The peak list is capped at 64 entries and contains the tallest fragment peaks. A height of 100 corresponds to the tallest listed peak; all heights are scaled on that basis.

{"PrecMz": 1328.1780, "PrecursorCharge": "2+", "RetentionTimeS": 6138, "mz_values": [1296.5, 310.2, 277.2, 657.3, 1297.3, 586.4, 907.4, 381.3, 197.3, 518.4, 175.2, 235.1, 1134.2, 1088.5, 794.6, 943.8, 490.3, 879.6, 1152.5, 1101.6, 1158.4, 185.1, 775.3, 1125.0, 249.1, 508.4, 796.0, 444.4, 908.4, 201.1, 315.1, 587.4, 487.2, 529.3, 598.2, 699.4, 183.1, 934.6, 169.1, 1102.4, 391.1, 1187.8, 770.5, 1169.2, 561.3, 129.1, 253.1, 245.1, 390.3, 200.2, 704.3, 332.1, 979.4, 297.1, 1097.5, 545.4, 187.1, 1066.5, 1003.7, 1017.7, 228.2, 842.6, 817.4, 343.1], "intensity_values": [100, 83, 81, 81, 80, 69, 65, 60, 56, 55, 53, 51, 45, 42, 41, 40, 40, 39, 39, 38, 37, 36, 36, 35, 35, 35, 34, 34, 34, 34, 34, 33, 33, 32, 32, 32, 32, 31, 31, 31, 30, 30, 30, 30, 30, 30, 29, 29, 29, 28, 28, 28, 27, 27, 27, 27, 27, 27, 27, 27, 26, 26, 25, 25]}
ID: FEIPVIAHPTDALVSPEFAIEM[Oxidation]GR (very high)
Modifications: oxidation on M22 | Elemental formula: C121H187N29O36S | Calculated mass: 2654.3414 Da | Explained intensity: 25% | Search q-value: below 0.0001 | Protein: Uncharacterized oxidoreductase MSMEG_1603/MSMEI_1564 (MSMEG_1603, A0QSU4) | Protein's organism: Mycolicibacterium smegmatis | Neutral mass: 2654.341 Da | Residues the ladder does not order: F1-E2, P9-V14, S15-I20, E21-G23
Peak identities: y1 175.2; y4 508.4; y10 1152.5; y18^2+ 979.4; b2 277.2; b3 390.3; b4 487.2; b5 586.4; b6 699.4; b7 770.5; b8 907.4; y15-H2O^2+ 817.4; a2 249.1; b5 isotope 587.4; b8 isotope 908.4

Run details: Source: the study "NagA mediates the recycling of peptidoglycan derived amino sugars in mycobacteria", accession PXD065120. Sample organism: Mycolicibacterium smegmatis. Sample details: material: whole cells; medium: Middlebrook 7H9; time: mid-exponential phase (OD600 0.8); genotype: nagA deletion mutant. The protease here was trypsin. For these measurements the instrument was Orbitrap Fusion. Expect fragment mass errors of up to 0.5 m/z.